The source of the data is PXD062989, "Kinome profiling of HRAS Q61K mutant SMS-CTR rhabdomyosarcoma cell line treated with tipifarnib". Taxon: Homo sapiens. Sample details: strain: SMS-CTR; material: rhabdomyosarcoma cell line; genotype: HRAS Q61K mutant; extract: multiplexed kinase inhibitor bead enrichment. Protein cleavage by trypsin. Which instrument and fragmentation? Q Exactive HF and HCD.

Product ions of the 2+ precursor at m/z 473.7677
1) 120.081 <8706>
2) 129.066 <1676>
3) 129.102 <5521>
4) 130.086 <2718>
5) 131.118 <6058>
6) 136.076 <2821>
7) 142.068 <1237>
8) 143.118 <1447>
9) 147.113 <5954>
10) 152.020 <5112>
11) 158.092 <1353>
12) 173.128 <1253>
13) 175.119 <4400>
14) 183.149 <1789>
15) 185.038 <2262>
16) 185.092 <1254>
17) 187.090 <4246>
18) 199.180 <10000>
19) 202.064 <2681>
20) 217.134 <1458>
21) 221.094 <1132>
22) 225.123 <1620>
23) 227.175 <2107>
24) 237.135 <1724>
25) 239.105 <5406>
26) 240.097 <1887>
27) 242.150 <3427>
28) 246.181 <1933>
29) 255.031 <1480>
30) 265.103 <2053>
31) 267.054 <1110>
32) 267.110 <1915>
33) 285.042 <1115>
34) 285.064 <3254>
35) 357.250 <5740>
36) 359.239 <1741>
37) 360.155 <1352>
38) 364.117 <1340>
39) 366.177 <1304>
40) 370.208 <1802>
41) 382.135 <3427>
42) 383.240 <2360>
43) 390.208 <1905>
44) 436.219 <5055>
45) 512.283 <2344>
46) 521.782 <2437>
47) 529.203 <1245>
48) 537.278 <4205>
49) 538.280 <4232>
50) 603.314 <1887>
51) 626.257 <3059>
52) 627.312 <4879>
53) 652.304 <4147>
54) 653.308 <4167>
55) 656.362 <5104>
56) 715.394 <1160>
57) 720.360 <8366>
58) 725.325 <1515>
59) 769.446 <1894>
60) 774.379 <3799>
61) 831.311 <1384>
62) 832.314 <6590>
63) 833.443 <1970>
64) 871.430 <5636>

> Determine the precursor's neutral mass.
945.521 Da, calculated as (m/z − 1.00728) × 2.

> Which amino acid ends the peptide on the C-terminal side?
Lysine (K).

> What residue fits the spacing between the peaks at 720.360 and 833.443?
The interval measures 113.083 and matches leucine or isoleucine (L/I), residue mass 113.084.

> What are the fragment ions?
y1+ 147.113 | y3+ 357.250 | y6+ 720.360 | y7+ 833.443 | b2+ 227.175 | y1-H2O+ 129.102 | y1-NH3+ 130.086 | y6-CH4SO+ 656.362 | y7-CH4SO+ 769.446 | a2+ 199.180

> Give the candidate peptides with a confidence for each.
LLTM[+15.9949]DPIK (prob. 95%)